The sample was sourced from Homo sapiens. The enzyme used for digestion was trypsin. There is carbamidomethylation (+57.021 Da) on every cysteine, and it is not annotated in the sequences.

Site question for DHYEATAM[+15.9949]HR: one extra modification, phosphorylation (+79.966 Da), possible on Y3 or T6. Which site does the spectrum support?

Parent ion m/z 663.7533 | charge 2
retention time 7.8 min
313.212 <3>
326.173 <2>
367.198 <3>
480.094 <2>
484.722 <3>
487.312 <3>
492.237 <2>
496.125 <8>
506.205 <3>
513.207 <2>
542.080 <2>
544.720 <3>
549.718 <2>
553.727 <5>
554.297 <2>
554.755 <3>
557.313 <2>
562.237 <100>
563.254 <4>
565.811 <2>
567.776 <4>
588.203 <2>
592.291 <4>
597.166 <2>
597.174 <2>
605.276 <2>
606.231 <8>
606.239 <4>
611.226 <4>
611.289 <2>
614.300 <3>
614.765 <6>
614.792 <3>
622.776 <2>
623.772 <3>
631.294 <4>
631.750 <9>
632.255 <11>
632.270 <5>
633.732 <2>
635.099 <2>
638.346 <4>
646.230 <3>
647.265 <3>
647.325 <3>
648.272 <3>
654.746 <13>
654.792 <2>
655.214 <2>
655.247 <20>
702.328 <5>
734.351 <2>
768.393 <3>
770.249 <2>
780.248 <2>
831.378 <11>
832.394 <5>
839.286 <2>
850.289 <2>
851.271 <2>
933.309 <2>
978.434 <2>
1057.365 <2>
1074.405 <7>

b(3) at 496.125, y(6) at 702.328 and y(7) at 831.378: consistent with Y3, not with T6. Modification site Y3, peptide DHY[+79.9663]EATAM[+15.9949]HR.

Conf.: very strong
Assigned peaks: y(5) = 631.294, y(6) = 702.328, y(7) = 831.378, y(8) = 1074.405, y(9)^2 = 606.239, b(3) = 496.125, y(8)-NH3 = 1057.365, b(7)-H2O = 850.289, p-H3PO4^2 = 614.765, p-CH4SO^2 = 631.750, p-H2O^2 = 654.746, p-NH3^2 = 655.247, p-CH4SO^2 iso1 = 632.255